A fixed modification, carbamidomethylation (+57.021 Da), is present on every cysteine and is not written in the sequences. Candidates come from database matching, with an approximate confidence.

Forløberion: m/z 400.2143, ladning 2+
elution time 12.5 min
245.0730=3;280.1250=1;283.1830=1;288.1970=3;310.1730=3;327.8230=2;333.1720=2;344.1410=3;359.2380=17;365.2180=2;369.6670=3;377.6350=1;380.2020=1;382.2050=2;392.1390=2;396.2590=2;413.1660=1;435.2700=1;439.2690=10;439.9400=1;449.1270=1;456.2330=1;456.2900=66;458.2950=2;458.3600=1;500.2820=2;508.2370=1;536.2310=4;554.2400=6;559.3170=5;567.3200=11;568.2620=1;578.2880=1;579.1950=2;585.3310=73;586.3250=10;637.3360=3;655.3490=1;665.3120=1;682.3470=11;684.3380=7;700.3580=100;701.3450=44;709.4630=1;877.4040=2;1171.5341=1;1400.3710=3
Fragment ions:
359.2380  y3
456.2900  y4
585.3310  y5
700.3580  y6
344.1410  b3
567.3200  y5-H2O
682.3470  y6-H2O
245.0730  internal DE
413.1660  internal DEPA
Interpretation: VDEPALR
Match probability: 0.99
PTMs: none | Molecular formula: C34H58N10O12 | Calculated monoisotopic mass: 798.4236 Da | Error: -11.9 ppm | Intensity explained: 67% | Cleavages seen: 4 of 6 | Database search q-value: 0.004 | Source protein: 5-methyltetrahydropteroyltriglutamate--homocysteine S-methyltransferase (PDIGIT_LOCUS11456, A0A9W4XNT2) | Position in protein: 607-613 | Measured neutral mass: 798.414 Da | Peptide ends: one end was not made by the enzyme | Residues the ladder does not order: A5-R7

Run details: Source species: Periconia digitata. Recorded for this sample: strain: Y3 (CNCM I-4278); material: mycelium. Digestion of the proteins employed trypsin. Measurements were performed with timsTOF Pro as the instrument.